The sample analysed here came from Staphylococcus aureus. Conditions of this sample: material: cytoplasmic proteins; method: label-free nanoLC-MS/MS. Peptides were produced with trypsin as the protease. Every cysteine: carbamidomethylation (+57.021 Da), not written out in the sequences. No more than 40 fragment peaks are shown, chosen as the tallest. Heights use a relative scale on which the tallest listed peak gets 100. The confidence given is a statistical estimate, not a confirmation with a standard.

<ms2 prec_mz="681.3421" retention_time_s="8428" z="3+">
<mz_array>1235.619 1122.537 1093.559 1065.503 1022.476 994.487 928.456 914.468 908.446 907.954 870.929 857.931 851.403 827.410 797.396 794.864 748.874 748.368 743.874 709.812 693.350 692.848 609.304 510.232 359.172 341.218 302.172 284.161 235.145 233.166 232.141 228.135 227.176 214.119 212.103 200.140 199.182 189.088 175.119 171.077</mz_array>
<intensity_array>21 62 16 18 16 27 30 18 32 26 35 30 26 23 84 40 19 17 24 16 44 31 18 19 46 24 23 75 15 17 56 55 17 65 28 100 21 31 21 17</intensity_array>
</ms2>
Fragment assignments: 175.12 y1 +R | 232.14 y2 +G | 510.23 y4 +YD | 609.30 y5 +V | 827.41 y7 +FA | 928.46 y8 +T | 1122.54 y10 +GH | 1235.62 y11 +I | 748.87 y13 2+ +NF | 797.40 y14 2+ +P | 870.93 y15 2+ +F | 189.09 b2 +ST | 302.17 b3 +I | 171.08 b2-H2O | 284.16 b3-H2O | 212.10 internal PN | 359.17 internal FPN
Likeliest peptide: STIFPNFIGHTFAVYDGR
Confidence in the match: 99%
Calculated monoisotopic mass: 2041.0058 Da; Error: -0.6 ppm; Bonds covered: 12 of 17; Taxon: Staphylococcus aureus; Neutral mass: 2041.004 Da